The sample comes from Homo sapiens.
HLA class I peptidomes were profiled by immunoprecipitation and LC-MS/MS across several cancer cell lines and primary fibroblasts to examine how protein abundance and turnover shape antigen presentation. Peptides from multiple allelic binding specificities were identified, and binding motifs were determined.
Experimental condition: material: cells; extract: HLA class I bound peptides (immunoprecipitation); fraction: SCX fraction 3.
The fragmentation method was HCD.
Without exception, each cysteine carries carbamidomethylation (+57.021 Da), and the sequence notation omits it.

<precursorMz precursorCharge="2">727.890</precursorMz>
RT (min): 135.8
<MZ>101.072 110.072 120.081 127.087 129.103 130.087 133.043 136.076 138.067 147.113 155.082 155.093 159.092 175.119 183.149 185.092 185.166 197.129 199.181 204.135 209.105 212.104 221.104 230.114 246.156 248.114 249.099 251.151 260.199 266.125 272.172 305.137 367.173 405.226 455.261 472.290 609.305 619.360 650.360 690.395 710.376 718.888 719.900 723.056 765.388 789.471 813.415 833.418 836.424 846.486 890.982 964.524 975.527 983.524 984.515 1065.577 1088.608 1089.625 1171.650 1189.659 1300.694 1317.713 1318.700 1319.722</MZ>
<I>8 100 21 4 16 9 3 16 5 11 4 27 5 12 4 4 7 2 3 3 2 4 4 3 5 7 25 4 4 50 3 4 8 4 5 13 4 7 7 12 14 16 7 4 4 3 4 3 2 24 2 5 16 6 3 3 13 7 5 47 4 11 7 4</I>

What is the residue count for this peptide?
13 residues long.

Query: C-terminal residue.
Arginine, i.e. R.

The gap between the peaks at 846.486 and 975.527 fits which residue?
The two peaks differ by 129.041; this matches glutamine (Q) with deamidation, residue mass 129.043.

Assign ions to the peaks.
175.12 (y1 +R), 472.29 (y4 +PIS), 619.36 (y5 +F), 690.40 (y6 +A), 789.47 (y7 +V), 846.49 (y8 +G), 975.53 (y9 +Q(deam)), 1088.61 (y10 +L), 1189.66 (y11 +T), 1317.71 (y12 +Q), 266.13 (b2 +HQ), 367.17 (b3 +T), 609.31 (b5 +LQ(deam)), 765.39 (b7 +GV), 836.42 (b8 +A), 455.26 (y4-17), 1171.65 (y11-18), 1300.69 (y12-17), 650.36 (y12-18^2), 248.11 (b2-18), 249.10 (b2-17), 718.89 (p-18^2), 212.10 (int(QT-18)), 230.11 (int(QT)), 101.07 (immonium Q), 110.07 (immonium H), 120.08 (immonium F)

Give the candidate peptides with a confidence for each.
HQTLQ(deam)GVAFPISR
ID confidence: 99%

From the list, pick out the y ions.
y1, y4, y5, y6, y7, y8, y9, y10, y11 and y12.

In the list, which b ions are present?
b2, b3, b5, b7 and b8.

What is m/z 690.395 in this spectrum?
Assignment for m/z 690.395: y6, i.e. the last 6 residues (AFPISR), charge 1+.

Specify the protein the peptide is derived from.
Twinfilin-1 (TWF1, Q12792), residues 172 to 184.